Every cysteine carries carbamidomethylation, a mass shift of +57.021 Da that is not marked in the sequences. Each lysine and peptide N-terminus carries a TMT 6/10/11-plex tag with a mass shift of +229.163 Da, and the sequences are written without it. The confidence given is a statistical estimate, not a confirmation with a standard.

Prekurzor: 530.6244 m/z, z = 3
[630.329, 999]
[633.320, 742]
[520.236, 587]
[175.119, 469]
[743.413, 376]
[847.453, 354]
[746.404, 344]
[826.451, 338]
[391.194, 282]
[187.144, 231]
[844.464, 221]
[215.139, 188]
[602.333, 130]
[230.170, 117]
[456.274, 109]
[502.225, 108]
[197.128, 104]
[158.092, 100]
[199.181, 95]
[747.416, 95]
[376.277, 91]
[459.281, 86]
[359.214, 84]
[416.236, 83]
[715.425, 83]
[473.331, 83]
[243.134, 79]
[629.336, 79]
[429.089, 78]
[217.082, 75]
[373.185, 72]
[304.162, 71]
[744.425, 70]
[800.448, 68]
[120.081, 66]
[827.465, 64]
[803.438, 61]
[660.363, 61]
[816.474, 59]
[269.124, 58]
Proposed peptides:
  EGDVLTLLESER [0.99]
Mods: only the fixed ones
Monoisotopic mass: 1588.8511 Da
Error: +0.2 ppm
Cleavages seen: 10 of 11
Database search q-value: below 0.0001
Protein match: Small ribosomal subunit protein eS28 (Rps28, P62859)
Residues: 52-63
Precursor neutral mass: 1588.851 Da
Assigned peaks:
b4 630.329
y5 633.320
y4 520.236
y1 175.119
b5 743.413
y7 847.453
y6 746.404
b6-H2O 826.451
y3 391.194
LT-CO internal 187.144
b6 844.464
LT internal 215.139
a4 602.333
whole tag 230.170
y4-H2O 502.225
LT-H2O internal 197.128
y1-NH3 158.092
b1 359.214
b2 416.236
LE internal 243.134
ES internal 217.082
y3-H2O 373.185
y2 304.162

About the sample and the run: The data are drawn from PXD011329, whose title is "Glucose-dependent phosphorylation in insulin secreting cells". Sample origin: Rattus norvegicus. RIPA lysis, TCEP reduction, iodoacetamide alkylation, methanol/chloroform precipitation, trypsin/LysC digestion, TMT10plex labelling and pooling, TiO2 phosphopeptide enrichment; nano RP-LC MS/MS on an LTQ Orbitrap Elite with C18 PepMap columns. Recorded for this sample: strain: INS-1E; material: cell lysate; medium: Krebs-Ringer bicarbonate HEPES buffer; multiplexed conditions: high glucose 16.7 mM and low glucose 2.5 mM at 5, 30 and 60 min. The digesting enzyme was trypsin. Instrument: LTQ Orbitrap Elite.